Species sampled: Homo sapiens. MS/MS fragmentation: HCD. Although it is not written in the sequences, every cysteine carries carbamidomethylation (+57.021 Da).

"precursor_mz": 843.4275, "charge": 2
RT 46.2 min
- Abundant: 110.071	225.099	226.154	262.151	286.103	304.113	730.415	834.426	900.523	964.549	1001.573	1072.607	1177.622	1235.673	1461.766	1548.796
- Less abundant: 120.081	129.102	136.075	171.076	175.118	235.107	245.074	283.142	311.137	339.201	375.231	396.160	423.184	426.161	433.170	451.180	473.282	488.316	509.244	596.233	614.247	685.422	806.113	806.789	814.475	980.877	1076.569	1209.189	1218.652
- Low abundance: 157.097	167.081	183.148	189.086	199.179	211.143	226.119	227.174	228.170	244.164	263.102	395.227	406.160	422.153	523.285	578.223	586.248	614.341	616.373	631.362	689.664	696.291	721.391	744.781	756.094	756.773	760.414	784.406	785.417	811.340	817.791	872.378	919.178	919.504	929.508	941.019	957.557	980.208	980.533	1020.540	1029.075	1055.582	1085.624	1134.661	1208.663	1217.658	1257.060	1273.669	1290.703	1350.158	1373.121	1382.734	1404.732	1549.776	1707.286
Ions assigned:
* 120.081 = imm. F
* 136.075 = imm. Y
* 171.076 = b2-H2O
* 175.118 = y1
* 189.086 = b2
* 199.179 = int LI-CO
* 227.174 = int LI
* 235.107 = int YA
* 262.151 = y2
* 263.102 = int DF
* 283.142 = int FY-CO
* 286.103 = b3-H2O
* 304.113 = b3
* 311.137 = int FY
* 375.231 = y3
* 423.184 = a4
* 426.161 = int DFY
* 433.170 = b4-H2O
* 451.180 = b4
* 488.316 = y4
* 586.248 = a5
* 596.233 = b5-H2O
* 614.247 = b5
* 616.373 = y5
* 730.415 = y6
* 834.426 = precursor-H2O^2+
* 900.523 = y8
* 1001.573 = y9
* 1055.582 = y10-NH3
* 1072.607 = y10
* 1217.658 = y11-H2O
* 1218.652 = y11-NH3
* 1235.673 = y11
* 1382.734 = y12
Likeliest peptide: STDFYATGINQLISR [very high]
Calculated monoisotopic mass: 1684.8420 Da
Precursor mass error: -0.9 ppm
Bond coverage: 12 of 14
From protein: Histone-lysine N-methyltransferase SETMAR (SETMAR, Q53H47)
Protein positions: 657-671
Species: Homo sapiens
Observed mass: 1684.840 Da
Order not fixed by the main ion series: S1-T2, G8-I9